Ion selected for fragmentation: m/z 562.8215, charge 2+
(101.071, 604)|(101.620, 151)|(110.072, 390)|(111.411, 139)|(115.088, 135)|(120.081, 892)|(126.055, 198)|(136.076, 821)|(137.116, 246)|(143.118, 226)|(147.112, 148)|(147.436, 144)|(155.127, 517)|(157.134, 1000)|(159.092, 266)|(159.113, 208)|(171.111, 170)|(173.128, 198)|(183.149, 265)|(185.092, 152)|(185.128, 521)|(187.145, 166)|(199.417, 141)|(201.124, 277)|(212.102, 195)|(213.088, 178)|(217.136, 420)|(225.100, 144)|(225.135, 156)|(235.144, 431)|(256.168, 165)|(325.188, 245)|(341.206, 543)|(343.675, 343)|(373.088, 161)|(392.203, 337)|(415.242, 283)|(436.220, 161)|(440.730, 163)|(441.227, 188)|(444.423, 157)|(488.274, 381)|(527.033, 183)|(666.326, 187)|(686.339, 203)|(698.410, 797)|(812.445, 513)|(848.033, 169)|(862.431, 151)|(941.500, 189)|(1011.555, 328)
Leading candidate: LAQNPLFWK(+8) (very strong)
PTMs: a heavy SILAC label on K9 | Calculated mass: 1123.6270 Da | Error: +1.3 ppm | Bonds covered: 6 of 8 | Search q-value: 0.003 | Protein's organism: Homo sapiens | Neutral mass: 1123.628 Da | Residues the ladder does not order: Q3-N4, P5-L6
Assignments:
157.134,a2
120.081,imm. F
698.410,y5
101.071,imm. Q
341.206,y2
185.128,b2
155.127,y1
488.274,y3
1011.555,y8
159.092,imm. W
137.116,y1-H2O
325.188,NPL internal

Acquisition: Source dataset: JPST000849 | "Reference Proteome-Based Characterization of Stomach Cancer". Sample organism: Homo sapiens. Conditions of this sample: strain: SNU-1; material: cells; health: stomach cancer; fraction: fraction 7. Digestion protease: trypsin. Tandem mass spectra were obtained on Q Exactive by means of HCD fragmentation.